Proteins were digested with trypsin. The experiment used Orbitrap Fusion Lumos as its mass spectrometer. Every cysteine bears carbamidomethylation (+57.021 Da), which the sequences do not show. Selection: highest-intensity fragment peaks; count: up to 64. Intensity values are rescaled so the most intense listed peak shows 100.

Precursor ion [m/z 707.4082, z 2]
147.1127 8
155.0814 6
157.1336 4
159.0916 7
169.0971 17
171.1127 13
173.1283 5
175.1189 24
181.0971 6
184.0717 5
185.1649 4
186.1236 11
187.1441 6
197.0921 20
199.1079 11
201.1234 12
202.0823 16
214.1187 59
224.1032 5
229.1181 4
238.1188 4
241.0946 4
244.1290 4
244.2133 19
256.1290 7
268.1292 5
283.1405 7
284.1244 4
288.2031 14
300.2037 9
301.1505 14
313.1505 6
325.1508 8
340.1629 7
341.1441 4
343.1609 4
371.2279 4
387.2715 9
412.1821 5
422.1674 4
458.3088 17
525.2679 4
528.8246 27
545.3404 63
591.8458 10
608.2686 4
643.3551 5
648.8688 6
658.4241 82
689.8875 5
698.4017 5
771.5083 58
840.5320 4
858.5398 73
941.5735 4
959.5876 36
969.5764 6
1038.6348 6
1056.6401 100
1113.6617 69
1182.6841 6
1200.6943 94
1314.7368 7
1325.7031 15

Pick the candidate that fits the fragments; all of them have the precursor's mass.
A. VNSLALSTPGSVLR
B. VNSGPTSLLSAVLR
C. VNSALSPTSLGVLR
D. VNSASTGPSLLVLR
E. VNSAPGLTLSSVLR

The answer is B, VNSGPTSLLSAVLR. Count of matched b and y ions: 8 for A, 16 for B, 8 for C, 8 for D and 8 for E.

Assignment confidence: confident
Fragment annotation: int(GP) at 155.0814; int(AV) at 171.1127; int(SL-CO) at 173.1283; y1 at 175.1189; int(PT-H2O) at 181.0971; int(NS-H2O) at 184.0717; a2 at 186.1236; b2-NH3 at 197.0921; int(PT) at 199.1079; int(SL) at 201.1234; int(NS) at 202.0823; b2 at 214.1187; int(GPT-H2O) at 238.1188; int(GPT) at 256.1290; b3-H2O at 283.1405; b3-NH3 at 284.1244; y2 at 288.2031; b3 at 301.1505; b4-H2O at 340.1629; b4-NH3 at 341.1441; int(SGPT) at 343.1609; int(LSAV) at 371.2279; y3 at 387.2715; y4 at 458.3088; y10(2+) at 528.8246; y5 at 545.3404; y12-H2O(2+) at 591.8458; y13-H2O(2+) at 648.8688; y6 at 658.4241; precursor-H2O(2+) at 698.4017; y7 at 771.5083; y8-H2O at 840.5320; y8 at 858.5398; y9-H2O at 941.5735; y9 at 959.5876; y10-H2O at 1038.6348; y10 at 1056.6401; y11 at 1113.6617; y12-H2O at 1182.6841; y12 at 1200.6943; y13 at 1314.7368